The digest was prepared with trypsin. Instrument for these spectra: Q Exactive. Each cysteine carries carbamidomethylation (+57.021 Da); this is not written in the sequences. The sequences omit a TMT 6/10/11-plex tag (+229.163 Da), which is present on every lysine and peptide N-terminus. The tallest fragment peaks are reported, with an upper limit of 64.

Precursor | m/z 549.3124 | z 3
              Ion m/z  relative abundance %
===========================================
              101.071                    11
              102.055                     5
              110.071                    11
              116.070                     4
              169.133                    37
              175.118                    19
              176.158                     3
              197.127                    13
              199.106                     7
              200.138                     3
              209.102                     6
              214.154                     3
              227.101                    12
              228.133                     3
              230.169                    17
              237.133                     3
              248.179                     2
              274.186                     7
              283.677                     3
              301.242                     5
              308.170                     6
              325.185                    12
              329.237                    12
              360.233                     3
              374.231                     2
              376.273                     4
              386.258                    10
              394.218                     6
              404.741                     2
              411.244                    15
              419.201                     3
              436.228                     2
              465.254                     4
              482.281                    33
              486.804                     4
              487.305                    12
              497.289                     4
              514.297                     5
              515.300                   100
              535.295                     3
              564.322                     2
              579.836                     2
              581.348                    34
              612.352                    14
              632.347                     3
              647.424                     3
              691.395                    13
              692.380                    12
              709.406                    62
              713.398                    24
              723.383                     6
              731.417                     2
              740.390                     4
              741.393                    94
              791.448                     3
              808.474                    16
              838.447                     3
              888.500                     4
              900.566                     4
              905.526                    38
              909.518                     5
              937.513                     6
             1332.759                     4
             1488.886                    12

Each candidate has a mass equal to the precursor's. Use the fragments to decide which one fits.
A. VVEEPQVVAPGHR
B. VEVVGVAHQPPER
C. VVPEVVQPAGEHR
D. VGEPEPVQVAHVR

Best fit: D
The counts of b and y ions that match are 2 for A, 2 for B, 2 for C and 16 for D.

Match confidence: 0.99
Peak identities:
b3	515.30
b5	741.39
y6	709.41
y8	905.53
internal-PV-CO	169.13
y5	581.35
y4	482.28
a5	713.40
y1	175.12
cleaved tag	230.17
y7	808.47
y3	411.24
b4	612.35
internal-PV	197.13
internal-PVQ	325.19
y6-NH3	692.38
a3	487.31
b1	329.24
internal-EP	227.10
immonium Q	101.07
immonium H	110.07
b2	386.26
internal-EP-CO	199.11
y2	274.19
internal-AH	209.10
b7	937.51
internal-VAH	308.17
b5-H2O	723.38
y3-NH3	394.22
immonium E	102.06
a7	909.52
a1	301.24
b3-H2O	497.29
y8-NH3	888.50
y4-NH3	465.25
internal-VQ	228.13
internal-PVQVAH	632.35
internal-VQ-CO	200.14
internal-HV	237.13
b6	838.45
y7-NH3	791.45
internal-QVAH	436.23
y7(2+)	404.74
y5-NH3	564.32